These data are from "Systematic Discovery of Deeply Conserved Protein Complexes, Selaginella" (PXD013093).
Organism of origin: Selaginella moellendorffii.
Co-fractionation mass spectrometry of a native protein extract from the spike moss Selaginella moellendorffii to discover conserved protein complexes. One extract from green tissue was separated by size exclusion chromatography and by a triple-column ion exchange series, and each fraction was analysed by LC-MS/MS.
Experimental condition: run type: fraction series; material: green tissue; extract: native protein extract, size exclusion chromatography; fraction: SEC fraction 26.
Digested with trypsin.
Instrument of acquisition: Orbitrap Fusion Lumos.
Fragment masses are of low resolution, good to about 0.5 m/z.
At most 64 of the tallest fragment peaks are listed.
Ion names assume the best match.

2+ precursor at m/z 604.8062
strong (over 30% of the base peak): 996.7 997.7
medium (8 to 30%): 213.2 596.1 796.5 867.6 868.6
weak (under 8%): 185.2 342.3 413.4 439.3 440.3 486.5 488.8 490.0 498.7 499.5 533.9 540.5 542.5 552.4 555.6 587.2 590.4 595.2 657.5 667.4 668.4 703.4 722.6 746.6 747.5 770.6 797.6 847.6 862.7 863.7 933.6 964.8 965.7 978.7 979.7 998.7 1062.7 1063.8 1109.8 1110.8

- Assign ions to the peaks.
  439.3 y3 +YEK; 552.4 y4 +I; 667.4 y5 +D; 796.5 y6 +E; 867.6 y7 +A; 996.7 y8 +E; 555.6 y9++ +I; 213.2 b2 +VI; 342.3 b3 +E; 413.4 b4 +A; 542.5 b5 +E; 657.5 b6 +D; 770.6 b7 +I; 933.6 b8 +Y; 1062.7 b9 +E; 978.7 y8-H2O; 185.2 a2; 596.1 precursor-H2O++; 440.3 y3 isotope; 668.4 y5 isotope; 797.6 y6 isotope; 868.6 y7 isotope; 979.7 y8-H2O isotope; 997.7 y8 isotope; 1063.8 b9 isotope

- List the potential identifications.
  * VIEAEDIYEK (99%)

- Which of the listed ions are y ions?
  y3, y4, y5, y6, y7, y8 and y9.